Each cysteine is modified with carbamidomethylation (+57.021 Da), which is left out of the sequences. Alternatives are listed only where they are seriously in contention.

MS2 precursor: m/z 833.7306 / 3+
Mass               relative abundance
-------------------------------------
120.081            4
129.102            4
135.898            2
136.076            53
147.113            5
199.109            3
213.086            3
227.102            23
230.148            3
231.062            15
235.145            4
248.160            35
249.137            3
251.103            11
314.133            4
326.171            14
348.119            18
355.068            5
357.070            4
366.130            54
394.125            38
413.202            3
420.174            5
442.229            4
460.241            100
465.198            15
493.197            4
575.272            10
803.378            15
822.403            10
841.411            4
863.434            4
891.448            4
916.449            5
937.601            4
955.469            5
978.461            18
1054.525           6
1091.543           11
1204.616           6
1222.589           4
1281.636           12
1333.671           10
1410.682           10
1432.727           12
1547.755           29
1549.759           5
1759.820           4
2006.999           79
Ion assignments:
147.113  y_1
248.160  y_2
460.241  y_4
575.272  y_5
803.378  y_7
916.449  y_8
1281.636  y_11
1410.682  y_12
841.411  y_15^2
955.469  y_17^2
2006.999  y_18
231.062  b_2
394.125  b_3
493.197  b_4
129.102  y_1-H2O
230.148  y_2-H2O
442.229  y_4-H2O
366.130  a_3
465.198  a_4
199.109  int(PE-CO)
213.086  int(DP)
227.102  int(PE)
314.133  int(PDT)
326.171  int(VPE)
413.202  int(PEVS)
136.076  Y immonium
Likeliest peptide: DN[+0.9840]YVPEVSALEHDIIEVDPDTK
Est. probability: 98%
PTMs: deamidation on N2
Molecular formula: C109H167N25O42
Calculated mass: 2498.1700 Da

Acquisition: Species in the dataset: Spodoptera frugiperda and Trichoplusia ni. The digesting enzyme was trypsin. Fragment peaks have been charge-reduced to 1+ wherever their charge could be determined.